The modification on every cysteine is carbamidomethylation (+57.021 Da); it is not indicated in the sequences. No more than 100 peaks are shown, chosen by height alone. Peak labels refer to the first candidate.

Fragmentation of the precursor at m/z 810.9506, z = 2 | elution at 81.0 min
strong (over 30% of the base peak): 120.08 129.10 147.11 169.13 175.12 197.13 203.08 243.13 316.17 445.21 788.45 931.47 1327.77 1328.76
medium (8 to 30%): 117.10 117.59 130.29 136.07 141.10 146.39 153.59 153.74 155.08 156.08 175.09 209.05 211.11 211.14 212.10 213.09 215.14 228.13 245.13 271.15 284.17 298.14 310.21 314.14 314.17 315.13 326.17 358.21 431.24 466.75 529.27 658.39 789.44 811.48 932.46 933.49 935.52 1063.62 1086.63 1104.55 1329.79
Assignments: 147.11 y1; 284.17 y2; 431.24 y3; 788.45 y6; 1063.62 y8; 203.08 b2; 316.17 b3; 445.21 b4; 129.10 y1-18; 175.09 a2; 314.17 internal-ALE; 358.21 internal-PFI; 120.08 imm(F)
Candidate sequences:
1. MALELFKPFIFHK (98%)
Mods: none | Formula: C81H121N17O16S | Cleavages seen: 8 of 12 | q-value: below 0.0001 | Protein's organism: Nitrospira moscoviensis | Measured neutral mass: 1619.887 Da

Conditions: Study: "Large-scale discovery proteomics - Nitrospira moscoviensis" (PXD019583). Derived from Nitrospira moscoviensis. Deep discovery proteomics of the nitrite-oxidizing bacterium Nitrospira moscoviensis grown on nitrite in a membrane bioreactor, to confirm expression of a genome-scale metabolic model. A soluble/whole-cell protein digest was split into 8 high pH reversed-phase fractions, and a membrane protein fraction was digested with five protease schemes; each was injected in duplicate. Digest: trypsin. Instrument used: Q Exactive.